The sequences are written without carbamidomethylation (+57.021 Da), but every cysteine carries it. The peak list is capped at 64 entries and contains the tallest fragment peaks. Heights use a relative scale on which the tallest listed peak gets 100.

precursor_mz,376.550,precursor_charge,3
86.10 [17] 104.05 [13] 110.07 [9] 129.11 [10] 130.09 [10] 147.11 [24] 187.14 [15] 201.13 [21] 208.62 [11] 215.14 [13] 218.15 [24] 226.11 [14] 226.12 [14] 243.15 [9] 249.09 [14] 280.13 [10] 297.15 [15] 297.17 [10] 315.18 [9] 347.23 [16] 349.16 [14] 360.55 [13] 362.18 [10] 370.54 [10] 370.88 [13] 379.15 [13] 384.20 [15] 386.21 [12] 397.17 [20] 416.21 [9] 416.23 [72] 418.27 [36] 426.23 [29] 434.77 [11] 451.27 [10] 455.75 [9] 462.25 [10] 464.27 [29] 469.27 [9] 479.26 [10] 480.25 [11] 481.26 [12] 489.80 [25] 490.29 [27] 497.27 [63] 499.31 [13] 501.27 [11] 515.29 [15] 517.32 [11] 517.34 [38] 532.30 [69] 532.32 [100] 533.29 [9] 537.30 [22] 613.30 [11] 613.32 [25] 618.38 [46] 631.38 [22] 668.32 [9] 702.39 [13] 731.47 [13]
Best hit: LSPQAVNSIAK
Probability: 99%
Competing matches: none found
Chemical formula: C49H86N14O16 | Intensity explained: 35% | Backbone bonds with an ion: 7 of 10 | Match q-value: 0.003 | From protein: Sorcin (SRI, P30626) | Position in protein: 136-146 | Species: Homo sapiens | Observed mass: 1126.628 Da | Order not shown by the fragments: L1-S2, P3-Q4, S8-I9
Ion assignments: immonium L/I (86.10), y1-17 (130.09), y1 (147.11), b2 (201.13), y2 (218.15), precursor-18^3+ (370.54), precursor-17^3+ (370.88), y4 (418.27), b4 (426.23), y9-17^2+ (455.75), y9^2+ (464.27), a5 (469.27), b5-18 (479.26), b5-17 (480.25), b5 (497.27), y5-17 (515.29), y5 (532.30), y6 (631.38)

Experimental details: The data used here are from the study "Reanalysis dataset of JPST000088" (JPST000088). The biological material was derived from Homo sapiens. Proteins were cut into peptides with trypsin. What were the spectra measured on? TripleTOF 5600.